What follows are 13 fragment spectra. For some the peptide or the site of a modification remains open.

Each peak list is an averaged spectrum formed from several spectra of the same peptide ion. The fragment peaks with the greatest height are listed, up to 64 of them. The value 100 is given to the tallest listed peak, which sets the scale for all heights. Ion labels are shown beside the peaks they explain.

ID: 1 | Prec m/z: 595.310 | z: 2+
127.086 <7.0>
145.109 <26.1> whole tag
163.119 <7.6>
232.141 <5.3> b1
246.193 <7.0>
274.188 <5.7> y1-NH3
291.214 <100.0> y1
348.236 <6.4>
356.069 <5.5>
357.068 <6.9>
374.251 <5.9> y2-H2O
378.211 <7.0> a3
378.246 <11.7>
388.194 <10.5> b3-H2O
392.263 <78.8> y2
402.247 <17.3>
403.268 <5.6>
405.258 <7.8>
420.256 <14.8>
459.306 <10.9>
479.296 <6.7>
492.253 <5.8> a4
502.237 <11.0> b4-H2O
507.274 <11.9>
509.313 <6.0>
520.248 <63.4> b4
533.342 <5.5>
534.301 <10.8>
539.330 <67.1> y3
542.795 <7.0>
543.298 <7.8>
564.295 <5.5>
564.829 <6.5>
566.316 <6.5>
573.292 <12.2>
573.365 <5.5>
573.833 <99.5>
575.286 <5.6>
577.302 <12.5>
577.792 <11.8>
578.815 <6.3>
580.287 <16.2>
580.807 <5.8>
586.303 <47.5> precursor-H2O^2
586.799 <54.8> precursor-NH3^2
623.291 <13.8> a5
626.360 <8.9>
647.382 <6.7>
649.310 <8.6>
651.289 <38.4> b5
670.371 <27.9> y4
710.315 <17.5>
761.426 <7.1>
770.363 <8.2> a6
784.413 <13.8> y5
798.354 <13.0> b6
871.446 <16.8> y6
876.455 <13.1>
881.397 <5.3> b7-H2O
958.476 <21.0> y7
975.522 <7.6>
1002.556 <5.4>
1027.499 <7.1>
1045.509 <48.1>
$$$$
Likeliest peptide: (itraq4)-SSSNMFTK(itraq4), probability 99%
Modifications: an iTRAQ 4-plex tag on the N-terminus and an iTRAQ 4-plex tag on K8; Intensity explained: 57%

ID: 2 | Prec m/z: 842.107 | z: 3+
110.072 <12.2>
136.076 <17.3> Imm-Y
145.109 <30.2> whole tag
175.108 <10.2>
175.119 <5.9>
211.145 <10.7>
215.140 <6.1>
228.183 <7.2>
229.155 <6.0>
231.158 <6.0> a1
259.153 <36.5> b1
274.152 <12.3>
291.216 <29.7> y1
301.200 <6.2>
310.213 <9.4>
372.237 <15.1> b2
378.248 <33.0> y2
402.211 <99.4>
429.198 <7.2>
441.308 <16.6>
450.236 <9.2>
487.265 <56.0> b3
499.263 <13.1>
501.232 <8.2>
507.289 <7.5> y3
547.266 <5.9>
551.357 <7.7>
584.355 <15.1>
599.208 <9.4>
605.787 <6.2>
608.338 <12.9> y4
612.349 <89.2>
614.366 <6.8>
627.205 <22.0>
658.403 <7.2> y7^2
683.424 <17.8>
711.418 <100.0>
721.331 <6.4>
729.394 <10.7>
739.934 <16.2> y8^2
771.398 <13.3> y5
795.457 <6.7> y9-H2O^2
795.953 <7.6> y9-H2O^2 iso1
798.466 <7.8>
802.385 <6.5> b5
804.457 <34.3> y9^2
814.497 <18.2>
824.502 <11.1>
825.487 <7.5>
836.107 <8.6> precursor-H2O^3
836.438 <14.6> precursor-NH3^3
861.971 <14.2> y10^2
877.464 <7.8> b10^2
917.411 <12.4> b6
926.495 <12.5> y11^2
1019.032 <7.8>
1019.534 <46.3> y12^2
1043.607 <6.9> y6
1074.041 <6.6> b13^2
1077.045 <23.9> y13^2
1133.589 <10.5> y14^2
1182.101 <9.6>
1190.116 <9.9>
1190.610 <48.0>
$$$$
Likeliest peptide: (itraq4)-NIDWEDEYK(itraq4)K(itraq4)YTESK(itraq4), probability 99%
Modifications: an iTRAQ 4-plex tag on the N-terminus, an iTRAQ 4-plex tag on K9, an iTRAQ 4-plex tag on K10 and an iTRAQ 4-plex tag on K15; Intensity explained: 43%

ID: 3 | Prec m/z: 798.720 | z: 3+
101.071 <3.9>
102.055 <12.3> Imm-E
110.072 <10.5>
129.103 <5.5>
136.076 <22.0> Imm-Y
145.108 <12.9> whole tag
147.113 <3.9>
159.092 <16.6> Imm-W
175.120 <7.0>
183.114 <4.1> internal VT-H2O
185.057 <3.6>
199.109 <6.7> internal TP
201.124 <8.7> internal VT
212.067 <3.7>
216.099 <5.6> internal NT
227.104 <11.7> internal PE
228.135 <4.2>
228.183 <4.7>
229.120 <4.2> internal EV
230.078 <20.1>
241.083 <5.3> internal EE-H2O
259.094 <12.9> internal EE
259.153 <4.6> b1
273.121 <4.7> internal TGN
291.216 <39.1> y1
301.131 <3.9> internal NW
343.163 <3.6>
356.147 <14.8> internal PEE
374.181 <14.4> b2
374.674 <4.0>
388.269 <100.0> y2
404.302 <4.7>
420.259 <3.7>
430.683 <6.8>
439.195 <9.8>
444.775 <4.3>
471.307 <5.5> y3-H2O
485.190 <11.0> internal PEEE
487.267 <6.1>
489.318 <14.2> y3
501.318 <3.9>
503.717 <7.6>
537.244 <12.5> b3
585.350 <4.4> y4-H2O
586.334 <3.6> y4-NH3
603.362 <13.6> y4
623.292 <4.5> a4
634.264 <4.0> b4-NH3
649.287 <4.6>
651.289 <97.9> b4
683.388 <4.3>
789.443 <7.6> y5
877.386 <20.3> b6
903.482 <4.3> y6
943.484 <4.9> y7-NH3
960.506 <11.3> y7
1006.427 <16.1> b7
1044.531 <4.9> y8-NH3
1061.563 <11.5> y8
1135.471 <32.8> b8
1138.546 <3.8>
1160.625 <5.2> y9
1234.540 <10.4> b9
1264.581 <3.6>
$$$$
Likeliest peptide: (itraq4)-NDYNPEEEVVTGNWNTPK(itraq4), probability 99%
Modifications: an iTRAQ 4-plex tag on the N-terminus and an iTRAQ 4-plex tag on K18; Intensity explained: 81%

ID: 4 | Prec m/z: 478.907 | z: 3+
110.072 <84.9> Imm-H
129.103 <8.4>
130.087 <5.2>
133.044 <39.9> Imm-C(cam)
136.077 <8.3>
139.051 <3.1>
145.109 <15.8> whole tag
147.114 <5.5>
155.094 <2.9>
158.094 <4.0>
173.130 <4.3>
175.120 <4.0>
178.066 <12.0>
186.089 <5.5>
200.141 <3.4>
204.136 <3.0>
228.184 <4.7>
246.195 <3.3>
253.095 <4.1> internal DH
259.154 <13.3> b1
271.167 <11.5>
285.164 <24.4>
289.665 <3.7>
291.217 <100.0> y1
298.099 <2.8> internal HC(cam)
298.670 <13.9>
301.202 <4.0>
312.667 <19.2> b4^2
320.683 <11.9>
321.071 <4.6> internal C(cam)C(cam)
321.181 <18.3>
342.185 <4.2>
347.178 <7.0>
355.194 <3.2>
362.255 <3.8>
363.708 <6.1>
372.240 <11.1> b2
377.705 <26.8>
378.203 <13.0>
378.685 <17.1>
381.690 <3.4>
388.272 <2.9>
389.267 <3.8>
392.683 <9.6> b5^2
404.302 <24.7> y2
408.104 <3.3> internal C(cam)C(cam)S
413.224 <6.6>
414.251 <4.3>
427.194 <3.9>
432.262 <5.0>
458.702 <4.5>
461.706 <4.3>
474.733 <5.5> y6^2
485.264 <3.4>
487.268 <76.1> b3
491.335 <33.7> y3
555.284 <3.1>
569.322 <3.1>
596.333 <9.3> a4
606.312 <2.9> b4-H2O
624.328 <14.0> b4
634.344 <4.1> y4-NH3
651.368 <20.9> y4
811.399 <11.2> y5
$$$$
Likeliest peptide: (itraq4)-NLDHC(cam)C(cam)SIK(itraq4), probability 99%
Modifications: an iTRAQ 4-plex tag on the N-terminus, carbamidomethylation on C5, carbamidomethylation on C6 and an iTRAQ 4-plex tag on K9; Intensity explained: 63%

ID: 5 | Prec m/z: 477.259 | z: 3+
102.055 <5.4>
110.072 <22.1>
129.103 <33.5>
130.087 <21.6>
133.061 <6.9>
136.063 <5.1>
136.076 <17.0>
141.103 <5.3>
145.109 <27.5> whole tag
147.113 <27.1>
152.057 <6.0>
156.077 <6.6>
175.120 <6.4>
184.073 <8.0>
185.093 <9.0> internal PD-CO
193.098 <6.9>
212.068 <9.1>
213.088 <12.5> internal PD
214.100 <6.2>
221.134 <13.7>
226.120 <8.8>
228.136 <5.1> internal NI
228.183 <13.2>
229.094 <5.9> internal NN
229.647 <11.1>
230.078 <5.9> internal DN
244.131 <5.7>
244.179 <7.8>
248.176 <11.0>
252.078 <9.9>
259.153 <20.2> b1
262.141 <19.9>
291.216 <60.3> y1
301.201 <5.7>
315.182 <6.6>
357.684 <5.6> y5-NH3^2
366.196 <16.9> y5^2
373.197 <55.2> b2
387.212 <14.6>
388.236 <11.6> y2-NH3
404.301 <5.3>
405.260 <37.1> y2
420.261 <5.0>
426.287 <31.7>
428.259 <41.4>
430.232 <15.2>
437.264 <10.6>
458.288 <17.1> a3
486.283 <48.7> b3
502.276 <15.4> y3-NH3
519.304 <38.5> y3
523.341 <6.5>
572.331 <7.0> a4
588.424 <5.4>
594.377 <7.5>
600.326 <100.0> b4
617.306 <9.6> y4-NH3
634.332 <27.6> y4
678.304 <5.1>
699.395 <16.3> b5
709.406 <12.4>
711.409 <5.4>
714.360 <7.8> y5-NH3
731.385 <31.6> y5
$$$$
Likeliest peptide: (itraq4)-NNINVPDNNK(itraq4), probability 99%
Modifications: an iTRAQ 4-plex tag on the N-terminus and an iTRAQ 4-plex tag on K10; Intensity explained: 56%

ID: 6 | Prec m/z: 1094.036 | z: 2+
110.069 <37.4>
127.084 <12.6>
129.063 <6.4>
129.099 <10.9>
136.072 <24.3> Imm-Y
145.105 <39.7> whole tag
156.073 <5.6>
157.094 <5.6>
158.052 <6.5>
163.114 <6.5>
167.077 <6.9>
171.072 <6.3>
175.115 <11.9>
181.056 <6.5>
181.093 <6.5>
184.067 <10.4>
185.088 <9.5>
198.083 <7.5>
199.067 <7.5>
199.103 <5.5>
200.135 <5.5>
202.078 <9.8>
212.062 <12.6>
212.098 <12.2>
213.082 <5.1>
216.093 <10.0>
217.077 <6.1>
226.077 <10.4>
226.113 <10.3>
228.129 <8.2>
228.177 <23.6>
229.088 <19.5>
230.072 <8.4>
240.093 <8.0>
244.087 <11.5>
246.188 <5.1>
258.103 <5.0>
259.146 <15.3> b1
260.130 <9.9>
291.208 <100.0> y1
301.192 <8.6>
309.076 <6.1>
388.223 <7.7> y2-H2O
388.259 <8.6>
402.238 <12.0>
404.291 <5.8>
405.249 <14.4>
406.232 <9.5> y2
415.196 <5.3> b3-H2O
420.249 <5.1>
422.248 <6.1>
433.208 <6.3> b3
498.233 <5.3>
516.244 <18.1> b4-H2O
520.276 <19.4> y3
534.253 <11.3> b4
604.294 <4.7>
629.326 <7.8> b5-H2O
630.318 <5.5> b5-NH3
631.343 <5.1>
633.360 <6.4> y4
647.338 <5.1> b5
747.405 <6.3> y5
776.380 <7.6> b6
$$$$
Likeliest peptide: (itraq4)-NSSTLESGVYEENINDK(itraq4), probability 99%
Modifications: an iTRAQ 4-plex tag on the N-terminus and an iTRAQ 4-plex tag on K17; Intensity explained: 41%

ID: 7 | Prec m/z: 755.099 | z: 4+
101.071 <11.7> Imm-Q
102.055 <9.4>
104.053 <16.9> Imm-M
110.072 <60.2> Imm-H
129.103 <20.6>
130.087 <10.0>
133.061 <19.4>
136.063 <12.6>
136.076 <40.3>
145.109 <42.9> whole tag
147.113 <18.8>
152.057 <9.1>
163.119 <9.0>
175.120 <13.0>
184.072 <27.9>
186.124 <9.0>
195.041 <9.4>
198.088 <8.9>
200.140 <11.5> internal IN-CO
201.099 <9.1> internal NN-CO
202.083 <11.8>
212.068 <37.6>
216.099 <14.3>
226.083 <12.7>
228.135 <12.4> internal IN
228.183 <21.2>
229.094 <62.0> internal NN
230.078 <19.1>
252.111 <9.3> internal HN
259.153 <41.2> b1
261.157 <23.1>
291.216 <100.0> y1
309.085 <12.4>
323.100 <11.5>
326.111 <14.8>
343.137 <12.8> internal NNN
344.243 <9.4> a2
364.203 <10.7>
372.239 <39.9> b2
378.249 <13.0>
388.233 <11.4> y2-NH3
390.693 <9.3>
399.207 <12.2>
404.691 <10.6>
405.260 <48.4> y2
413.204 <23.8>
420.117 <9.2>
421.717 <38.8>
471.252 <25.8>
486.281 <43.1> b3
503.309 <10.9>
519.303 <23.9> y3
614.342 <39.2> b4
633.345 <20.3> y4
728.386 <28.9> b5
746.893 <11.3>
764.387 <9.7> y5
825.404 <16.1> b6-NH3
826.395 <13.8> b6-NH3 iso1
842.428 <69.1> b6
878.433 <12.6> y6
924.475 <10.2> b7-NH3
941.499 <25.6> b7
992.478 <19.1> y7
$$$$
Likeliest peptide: (itraq4)-NINQNNVVM(ox)NNNNNMHNNMNNNK(itraq4), probability 60%; (itraq4)-NINQNNVVMNNNNNM(ox)HNNMNNNK(itraq4), probability 40%

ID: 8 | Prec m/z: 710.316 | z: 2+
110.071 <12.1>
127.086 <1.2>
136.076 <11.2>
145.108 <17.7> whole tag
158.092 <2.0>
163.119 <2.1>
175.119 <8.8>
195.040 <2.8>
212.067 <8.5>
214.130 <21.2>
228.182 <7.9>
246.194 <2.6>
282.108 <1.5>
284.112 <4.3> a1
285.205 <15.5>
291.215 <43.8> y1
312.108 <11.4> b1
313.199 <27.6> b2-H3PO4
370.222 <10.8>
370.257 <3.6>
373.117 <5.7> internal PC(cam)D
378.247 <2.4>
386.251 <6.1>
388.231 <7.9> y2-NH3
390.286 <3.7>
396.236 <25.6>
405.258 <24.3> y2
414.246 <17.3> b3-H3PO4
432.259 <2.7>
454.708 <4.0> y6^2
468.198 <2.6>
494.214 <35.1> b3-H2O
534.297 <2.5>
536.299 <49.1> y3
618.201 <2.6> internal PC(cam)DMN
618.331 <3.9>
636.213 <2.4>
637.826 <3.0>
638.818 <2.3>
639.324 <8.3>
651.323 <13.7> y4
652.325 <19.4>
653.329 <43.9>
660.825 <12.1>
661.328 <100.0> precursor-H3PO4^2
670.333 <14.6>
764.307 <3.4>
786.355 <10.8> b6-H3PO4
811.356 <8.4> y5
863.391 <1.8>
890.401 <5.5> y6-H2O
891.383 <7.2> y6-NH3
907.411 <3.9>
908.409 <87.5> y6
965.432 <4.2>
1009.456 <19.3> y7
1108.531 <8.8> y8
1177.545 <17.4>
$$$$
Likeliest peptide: (itraq4)-S(ph)VTPC(cam)DMNK(itraq4), probability 99%
Modifications: an iTRAQ 4-plex tag on the N-terminus, phosphorylation on S1, carbamidomethylation on C5 and an iTRAQ 4-plex tag on K9; Intensity explained: 63%

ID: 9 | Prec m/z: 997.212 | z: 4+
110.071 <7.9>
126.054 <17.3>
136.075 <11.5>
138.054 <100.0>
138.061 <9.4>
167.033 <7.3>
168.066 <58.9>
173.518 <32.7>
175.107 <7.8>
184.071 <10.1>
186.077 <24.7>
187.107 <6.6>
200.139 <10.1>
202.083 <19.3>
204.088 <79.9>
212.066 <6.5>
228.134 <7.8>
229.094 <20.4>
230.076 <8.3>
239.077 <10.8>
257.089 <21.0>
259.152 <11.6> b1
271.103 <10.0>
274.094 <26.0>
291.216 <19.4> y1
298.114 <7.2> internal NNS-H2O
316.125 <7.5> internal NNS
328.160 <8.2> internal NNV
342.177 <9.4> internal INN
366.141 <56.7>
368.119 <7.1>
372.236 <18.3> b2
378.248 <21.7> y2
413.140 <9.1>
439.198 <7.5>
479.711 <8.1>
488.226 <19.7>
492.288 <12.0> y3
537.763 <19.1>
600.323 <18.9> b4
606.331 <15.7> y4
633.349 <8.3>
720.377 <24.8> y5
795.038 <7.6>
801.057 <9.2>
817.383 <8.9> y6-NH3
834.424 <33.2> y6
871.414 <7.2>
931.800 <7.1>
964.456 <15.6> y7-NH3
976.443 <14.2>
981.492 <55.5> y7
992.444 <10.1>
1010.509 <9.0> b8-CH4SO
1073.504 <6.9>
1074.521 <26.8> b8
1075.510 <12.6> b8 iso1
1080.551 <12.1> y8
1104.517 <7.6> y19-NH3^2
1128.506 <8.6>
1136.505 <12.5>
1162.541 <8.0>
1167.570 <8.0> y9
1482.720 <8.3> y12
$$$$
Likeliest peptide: (itraq4)-NINNM(ox)NNVSGNNNSNSINSNNINSNSVFNNNNSK(itraq4), probability 90%
Modifications: an iTRAQ 4-plex tag on the N-terminus, oxidation on M5 and an iTRAQ 4-plex tag on K34; Intensity explained: 33%

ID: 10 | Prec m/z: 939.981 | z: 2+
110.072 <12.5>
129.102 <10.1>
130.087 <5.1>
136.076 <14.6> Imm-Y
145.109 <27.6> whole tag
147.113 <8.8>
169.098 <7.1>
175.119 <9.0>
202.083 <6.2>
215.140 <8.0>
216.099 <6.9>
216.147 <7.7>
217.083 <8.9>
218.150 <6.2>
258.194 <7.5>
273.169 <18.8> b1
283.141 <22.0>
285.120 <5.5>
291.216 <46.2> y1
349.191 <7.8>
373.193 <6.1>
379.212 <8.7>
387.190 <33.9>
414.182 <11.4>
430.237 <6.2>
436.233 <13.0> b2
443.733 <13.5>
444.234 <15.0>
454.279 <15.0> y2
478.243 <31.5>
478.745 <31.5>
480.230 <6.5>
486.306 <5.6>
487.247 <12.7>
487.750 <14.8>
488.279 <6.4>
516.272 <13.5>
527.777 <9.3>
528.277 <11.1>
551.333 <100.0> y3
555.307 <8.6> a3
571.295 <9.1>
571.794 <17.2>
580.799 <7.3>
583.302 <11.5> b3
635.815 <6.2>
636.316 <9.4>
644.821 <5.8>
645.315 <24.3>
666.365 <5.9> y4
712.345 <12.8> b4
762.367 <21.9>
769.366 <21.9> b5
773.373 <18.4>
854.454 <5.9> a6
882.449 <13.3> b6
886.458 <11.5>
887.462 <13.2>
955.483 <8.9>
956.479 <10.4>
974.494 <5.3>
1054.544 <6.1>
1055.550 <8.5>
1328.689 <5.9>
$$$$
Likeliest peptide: (itraq4)-QYFEGIMTVDPYK(itraq4), probability 99%
Modifications: an iTRAQ 4-plex tag on the N-terminus and an iTRAQ 4-plex tag on K13; Intensity explained: 36%

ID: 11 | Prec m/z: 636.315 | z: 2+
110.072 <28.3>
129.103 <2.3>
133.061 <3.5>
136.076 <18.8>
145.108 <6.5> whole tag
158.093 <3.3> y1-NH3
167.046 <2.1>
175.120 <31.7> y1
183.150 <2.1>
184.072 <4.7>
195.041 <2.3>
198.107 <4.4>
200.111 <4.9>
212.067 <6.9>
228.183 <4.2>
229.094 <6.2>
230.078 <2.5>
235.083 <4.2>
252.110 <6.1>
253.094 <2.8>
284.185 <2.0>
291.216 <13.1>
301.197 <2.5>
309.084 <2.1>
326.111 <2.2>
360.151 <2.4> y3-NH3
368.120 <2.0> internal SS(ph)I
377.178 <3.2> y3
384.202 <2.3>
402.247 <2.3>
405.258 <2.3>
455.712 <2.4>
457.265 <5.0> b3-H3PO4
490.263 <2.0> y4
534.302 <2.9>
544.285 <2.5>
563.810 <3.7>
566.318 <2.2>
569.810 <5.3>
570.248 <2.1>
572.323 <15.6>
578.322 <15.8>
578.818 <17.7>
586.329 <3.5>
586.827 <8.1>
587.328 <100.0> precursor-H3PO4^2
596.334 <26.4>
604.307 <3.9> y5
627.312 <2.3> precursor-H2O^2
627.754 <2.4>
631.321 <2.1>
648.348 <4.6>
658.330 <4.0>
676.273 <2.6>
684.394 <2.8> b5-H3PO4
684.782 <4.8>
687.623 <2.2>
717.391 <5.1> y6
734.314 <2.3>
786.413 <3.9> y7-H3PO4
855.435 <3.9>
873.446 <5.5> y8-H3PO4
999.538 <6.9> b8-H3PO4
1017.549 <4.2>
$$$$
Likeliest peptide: (itraq4)-RSS(ph)INISDR, probability 85%; (itraq4)-RS(ph)SINISDR, probability 10%
Modifications: an iTRAQ 4-plex tag on the N-terminus and phosphorylation on S3; Intensity explained: 40%

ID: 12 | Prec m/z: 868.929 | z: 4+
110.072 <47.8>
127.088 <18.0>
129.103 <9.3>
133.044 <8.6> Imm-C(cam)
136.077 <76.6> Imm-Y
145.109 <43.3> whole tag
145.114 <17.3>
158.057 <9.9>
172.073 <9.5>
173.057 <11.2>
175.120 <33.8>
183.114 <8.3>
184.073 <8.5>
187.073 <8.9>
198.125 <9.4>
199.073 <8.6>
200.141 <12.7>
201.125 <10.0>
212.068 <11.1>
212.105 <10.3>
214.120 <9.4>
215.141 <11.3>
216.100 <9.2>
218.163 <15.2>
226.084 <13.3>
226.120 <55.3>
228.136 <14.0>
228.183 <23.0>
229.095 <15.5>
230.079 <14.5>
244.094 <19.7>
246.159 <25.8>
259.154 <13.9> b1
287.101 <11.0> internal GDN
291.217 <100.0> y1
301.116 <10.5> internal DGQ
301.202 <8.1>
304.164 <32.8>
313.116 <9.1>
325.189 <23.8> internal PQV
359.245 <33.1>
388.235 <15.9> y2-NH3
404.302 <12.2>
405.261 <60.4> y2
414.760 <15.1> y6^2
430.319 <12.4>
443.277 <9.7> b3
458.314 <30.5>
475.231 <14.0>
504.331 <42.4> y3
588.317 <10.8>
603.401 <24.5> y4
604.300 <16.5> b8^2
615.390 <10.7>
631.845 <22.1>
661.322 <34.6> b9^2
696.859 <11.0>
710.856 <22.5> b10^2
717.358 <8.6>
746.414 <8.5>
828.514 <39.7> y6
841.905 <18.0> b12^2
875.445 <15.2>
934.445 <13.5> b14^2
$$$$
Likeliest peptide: (itraq4)-NLAC(cam)C(cam)K(itraq4)GDNVFDGQINGNESYPQVVNK(itraq4), probability 90%
Modifications: an iTRAQ 4-plex tag on the N-terminus, carbamidomethylation on C4, carbamidomethylation on C5, an iTRAQ 4-plex tag on K6 and an iTRAQ 4-plex tag on K27; Intensity explained: 46%

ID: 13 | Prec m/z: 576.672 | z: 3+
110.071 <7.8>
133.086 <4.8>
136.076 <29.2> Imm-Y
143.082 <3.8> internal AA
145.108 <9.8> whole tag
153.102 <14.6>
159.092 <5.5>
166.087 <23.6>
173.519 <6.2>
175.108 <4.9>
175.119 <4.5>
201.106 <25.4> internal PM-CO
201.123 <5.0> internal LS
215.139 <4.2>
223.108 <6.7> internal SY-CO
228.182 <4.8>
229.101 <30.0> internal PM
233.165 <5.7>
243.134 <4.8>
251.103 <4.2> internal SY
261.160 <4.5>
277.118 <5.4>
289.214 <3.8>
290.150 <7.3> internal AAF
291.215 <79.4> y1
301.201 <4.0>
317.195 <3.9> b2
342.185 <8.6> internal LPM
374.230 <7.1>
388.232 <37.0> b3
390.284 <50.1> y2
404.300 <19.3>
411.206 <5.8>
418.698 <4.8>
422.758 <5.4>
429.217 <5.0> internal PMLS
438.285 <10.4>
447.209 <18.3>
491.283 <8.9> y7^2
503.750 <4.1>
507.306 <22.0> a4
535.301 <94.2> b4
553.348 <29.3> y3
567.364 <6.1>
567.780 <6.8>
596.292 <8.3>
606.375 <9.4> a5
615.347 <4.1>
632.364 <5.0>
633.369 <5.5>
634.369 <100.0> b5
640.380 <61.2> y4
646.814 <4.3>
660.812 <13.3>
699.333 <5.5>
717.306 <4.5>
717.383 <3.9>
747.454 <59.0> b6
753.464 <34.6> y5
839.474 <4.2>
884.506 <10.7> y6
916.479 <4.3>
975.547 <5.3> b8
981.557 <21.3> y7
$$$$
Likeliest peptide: (itraq4)-TAAFVLPMLSYVK(itraq4), probability 99%
Modifications: an iTRAQ 4-plex tag on the N-terminus and an iTRAQ 4-plex tag on K13; Intensity explained: 75%

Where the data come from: The biological material was derived from Plasmodium falciparum. Ion dissociation was performed by HCD.